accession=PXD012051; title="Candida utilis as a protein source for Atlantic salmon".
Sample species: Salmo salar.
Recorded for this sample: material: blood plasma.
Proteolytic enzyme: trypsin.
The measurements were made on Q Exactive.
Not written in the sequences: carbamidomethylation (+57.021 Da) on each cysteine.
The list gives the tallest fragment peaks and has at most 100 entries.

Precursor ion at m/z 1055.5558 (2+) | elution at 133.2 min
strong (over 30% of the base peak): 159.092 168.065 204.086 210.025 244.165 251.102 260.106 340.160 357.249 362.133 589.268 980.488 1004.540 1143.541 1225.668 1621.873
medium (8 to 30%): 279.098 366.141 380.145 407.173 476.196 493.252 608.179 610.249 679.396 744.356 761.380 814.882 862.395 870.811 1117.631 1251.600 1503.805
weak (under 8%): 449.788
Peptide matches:
#1 MQFSLDTGIISDNIAFLPK 90%
Molecular formula: C96H152N22O29S
Mass error: +7.3 ppm
Explained intensity: 31%
Backbone bonds with an ion: 7 of 18
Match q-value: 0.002
Source protein: Lipocalin (LIPO, B5XCL8)
Residues: 156-174
Taxon: Salmo salar
Neutral mass: 2109.097 Da
Specificity: one end was not made by the enzyme
Residues the ladder does not order: M1-Q2, S4-L5, D6-I9, S11-F16, P18-K19
Assignments: [(260.106, "b2"), (244.165, "y2"), (357.249, "y3"), (1004.540, "y9"), (1117.631, "y10"), (407.173, "b3"), (1503.805, "y14"), (476.196, "b4-H2O")]